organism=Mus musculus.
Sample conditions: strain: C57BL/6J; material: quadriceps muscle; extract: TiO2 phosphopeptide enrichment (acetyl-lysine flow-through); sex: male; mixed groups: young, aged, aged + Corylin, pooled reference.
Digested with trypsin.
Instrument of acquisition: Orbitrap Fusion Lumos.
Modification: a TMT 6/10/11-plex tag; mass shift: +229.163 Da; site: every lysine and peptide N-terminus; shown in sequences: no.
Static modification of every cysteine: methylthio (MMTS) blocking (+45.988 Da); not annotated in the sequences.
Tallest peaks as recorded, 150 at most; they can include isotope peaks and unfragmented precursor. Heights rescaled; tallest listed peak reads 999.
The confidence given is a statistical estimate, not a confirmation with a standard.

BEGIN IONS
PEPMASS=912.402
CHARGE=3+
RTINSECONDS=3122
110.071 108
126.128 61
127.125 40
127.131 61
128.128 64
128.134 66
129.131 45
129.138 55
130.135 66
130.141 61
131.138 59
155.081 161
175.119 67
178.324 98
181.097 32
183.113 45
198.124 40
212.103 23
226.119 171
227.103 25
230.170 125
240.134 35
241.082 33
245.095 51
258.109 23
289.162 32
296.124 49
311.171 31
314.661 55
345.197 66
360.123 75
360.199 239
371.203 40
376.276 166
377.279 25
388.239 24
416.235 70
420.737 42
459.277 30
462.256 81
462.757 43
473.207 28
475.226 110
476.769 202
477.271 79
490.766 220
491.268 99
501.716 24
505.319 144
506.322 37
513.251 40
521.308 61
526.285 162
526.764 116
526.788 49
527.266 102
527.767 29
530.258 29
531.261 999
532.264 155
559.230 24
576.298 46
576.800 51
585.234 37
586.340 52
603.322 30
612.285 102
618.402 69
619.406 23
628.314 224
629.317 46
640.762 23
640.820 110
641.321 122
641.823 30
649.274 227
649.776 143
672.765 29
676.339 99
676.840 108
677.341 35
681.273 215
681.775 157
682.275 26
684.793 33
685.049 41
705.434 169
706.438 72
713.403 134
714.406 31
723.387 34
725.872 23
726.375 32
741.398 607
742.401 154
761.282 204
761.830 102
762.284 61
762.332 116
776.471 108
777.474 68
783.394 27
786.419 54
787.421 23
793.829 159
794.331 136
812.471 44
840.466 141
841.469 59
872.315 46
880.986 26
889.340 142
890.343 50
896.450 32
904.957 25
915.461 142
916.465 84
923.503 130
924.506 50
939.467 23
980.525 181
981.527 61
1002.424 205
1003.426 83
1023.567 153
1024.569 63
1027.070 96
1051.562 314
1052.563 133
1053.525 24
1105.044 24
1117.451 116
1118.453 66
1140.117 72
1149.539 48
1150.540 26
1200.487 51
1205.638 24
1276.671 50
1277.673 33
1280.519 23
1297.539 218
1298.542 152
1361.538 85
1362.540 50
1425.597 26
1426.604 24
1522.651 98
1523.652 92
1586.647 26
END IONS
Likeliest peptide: DADPLVT(ph)GAPGAPM(ox)DLQCHDANR 0.99
Mods: phosphorylation on T7 and oxidation on M14; Theoretical neutral mass: 2734.1753 Da; Intensity explained: 67%; Bonds covered: 17 of 22; From protein: Myomesin 2 (Myom2, Q14BI5); Location: 374-396; Measured neutral mass: 2734.184 Da; Order not fixed by the main ion series: T7-A9, P10-A12, P13-M14
Matched peaks:
  531.26 b(3)
  741.40 b(5)
  1051.56 b(9)-98
  360.20 y(3)
  649.27 y(11)-64^2
  628.31 b(4)
  1297.54 y(11)-64
  681.27 y(11)^2
  1002.42 y(8)
  761.28 y(6)
  980.53 b(8)-98
  226.12 internal-GAP
  155.08 internal-PG
  793.83 y(14)^2
  681.78 y(11)^2 M+1
  532.26 b(3) M+1
  742.40 b(5) M+1
  1298.54 y(11)-64 M+1
  649.78 y(11)-64^2 M+1
  889.34 y(7)
  840.47 b(6)
  794.33 y(14)^2 M+1
  713.40 a(5)
  1052.56 b(9)-98 M+1
  923.50 b(7)-98
  230.17 tag ion
  762.33 y(14)-64^2 M+1
  1117.45 y(9)
  475.23 y(4)
  110.07 H immonium
  612.29 y(5)
  761.83 y(14)-64^2
  1522.65 y(14)-64
  1523.65 y(14)-64 M+1
  1361.54 y(11)
  1003.43 y(8) M+1
  360.12 internal-PM(ox)D
  416.24 b(2)
  175.12 y(1)
  345.20 b(1)
  128.13 reporter ion
  1118.45 y(9) M+1
  130.14 reporter ion
  128.13 reporter ion
  126.13 reporter ion
  981.53 b(8)-98 M+1
  130.14 reporter ion
  127.13 reporter ion
  762.28 y(6) M+1
  841.47 b(6) M+1
  131.14 reporter ion
  129.14 reporter ion
  245.10 internal-PM(ox)
  1200.49 y(10)-64
  1276.67 b(12)-98
  890.34 y(7) M+1
  924.51 b(7)-98 M+1
  1362.54 y(11) M+1
  1149.54 b(9)
  629.32 b(4) M+1
  872.32 y(7)-17
  129.13 reporter ion
  812.47 a(6)
  127.13 reporter ion
  513.25 b(3)-18
  585.23 internal-PGAPM(ox)D
  723.39 b(5)-18
  1277.67 b(12)-98 M+1
  289.16 y(2)
  714.41 a(5) M+1
  672.77 y(11)-17^2
  473.21 internal-PM(ox)DL
  1586.65 y(14)
  1425.60 y(13)-64
  682.28 y(11)^2 M+2
  1150.54 b(9) M+1
  1426.60 y(13)-64 M+1
  559.23 y(9)^2
  1205.64 b(11)-98
  501.72 y(8)^2
  388.24 a(2)